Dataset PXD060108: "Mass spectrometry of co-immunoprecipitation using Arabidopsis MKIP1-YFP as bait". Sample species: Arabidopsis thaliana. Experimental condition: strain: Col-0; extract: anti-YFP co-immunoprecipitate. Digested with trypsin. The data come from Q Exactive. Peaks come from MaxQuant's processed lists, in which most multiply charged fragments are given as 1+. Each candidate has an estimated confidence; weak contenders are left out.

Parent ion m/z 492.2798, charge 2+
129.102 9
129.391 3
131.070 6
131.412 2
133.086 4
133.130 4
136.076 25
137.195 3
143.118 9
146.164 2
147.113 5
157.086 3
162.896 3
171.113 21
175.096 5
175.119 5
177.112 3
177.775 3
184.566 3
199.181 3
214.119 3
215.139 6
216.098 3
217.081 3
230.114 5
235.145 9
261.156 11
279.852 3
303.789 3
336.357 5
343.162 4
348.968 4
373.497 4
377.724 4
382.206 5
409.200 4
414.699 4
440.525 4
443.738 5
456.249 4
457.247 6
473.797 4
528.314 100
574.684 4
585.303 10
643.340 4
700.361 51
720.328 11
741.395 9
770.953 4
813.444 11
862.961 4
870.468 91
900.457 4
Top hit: IGLGDPAVNK [high, 99%]
Modified residues: none
Calculated monoisotopic mass: 982.5447 Da
Mass error: +0.3 ppm
Explained intensity: 62%
Neutral mass: 982.545 Da
Order taken from the database: P6-V8
Matched peaks:
129.102 9 y1-H2O
129.391 3 unassigned
131.070 6 unassigned
131.412 2 unassigned
133.086 4 unassigned
133.130 4 unassigned
136.076 25 unassigned
137.195 3 unassigned
143.118 9 a2
146.164 2 unassigned
147.113 5 y1
157.086 3 unassigned
162.896 3 unassigned
171.113 21 b2
175.096 5 unassigned
175.119 5 unassigned
177.112 3 unassigned
177.775 3 unassigned
184.566 3 unassigned
199.181 3 unassigned
214.119 3 int. VN
215.139 6 unassigned
216.098 3 unassigned
217.081 3 unassigned
230.114 5 unassigned
235.145 9 unassigned
261.156 11 y2
279.852 3 unassigned
303.789 3 unassigned
336.357 5 unassigned
343.162 4 int. GLGD
348.968 4 unassigned
373.497 4 unassigned
377.724 4 unassigned
382.206 5 int. PAVN
409.200 4 unassigned
414.699 4 unassigned
440.525 4 unassigned
443.738 5 unassigned
456.249 4 b5
457.247 6 unassigned
473.797 4 unassigned
528.314 100 y5
574.684 4 unassigned
585.303 10 unassigned
643.340 4 y6
700.361 51 y7
720.328 11 unassigned
741.395 9 unassigned
770.953 4 unassigned
813.444 11 y8
862.961 4 unassigned
870.468 91 y9
900.457 4 unassigned